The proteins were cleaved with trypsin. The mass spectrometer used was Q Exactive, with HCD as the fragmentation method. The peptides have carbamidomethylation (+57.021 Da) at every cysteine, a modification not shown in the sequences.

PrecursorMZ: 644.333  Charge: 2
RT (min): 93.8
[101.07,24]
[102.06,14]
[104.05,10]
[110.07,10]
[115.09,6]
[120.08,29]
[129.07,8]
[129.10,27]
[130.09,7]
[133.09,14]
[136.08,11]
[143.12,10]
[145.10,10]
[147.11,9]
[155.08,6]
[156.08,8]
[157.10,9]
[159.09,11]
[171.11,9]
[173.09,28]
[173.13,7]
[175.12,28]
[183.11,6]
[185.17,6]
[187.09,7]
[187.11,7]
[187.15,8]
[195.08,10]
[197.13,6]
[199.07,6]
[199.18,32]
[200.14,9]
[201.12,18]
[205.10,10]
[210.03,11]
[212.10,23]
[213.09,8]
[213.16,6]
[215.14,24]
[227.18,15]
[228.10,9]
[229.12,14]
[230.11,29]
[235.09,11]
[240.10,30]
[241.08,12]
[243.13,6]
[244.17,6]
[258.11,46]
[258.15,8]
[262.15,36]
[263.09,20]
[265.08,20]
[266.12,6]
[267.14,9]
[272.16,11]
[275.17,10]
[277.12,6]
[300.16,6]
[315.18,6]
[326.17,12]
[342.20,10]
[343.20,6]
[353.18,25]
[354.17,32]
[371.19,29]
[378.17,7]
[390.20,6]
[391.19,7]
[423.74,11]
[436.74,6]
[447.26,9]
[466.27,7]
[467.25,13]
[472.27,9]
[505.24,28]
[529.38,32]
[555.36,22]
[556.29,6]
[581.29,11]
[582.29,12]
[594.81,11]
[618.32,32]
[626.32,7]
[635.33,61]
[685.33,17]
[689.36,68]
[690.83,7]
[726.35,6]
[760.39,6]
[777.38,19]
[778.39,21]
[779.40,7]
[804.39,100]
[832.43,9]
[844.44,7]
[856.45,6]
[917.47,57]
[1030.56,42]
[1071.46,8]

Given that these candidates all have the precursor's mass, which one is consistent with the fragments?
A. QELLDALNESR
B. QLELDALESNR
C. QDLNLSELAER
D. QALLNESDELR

A. Ion types: b and y; matched: 11 for A, 7 for B, 1 for C and 1 for D.

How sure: 99%
Peak assignments: 101.07 is a1; 102.06 is immonium E; 175.12 is y1; 199.18 is internal LL-CO; 201.12 is internal LD-CO; 215.14 is internal EL-CO; 227.18 is internal LL; 229.12 is internal LD; 230.11 is a2; 240.10 is b2-H2O; 241.08 is b2-NH3; 243.13 is internal EL; 258.11 is b2; 262.15 is y2; 300.16 is internal LDA; 342.20 is internal LLD; 343.20 is a3; 353.18 is b3-H2O; 354.17 is b3-NH3; 371.19 is b3; 391.19 is y3; 466.27 is b4-H2O; 467.25 is b4-NH3; 505.24 is y4; 581.29 is b5-H2O; 582.29 is b5-NH3; 618.32 is y5; 635.33 is precursor-H2O++; 689.36 is y6; 804.39 is y7; 917.47 is y8; 1030.56 is y9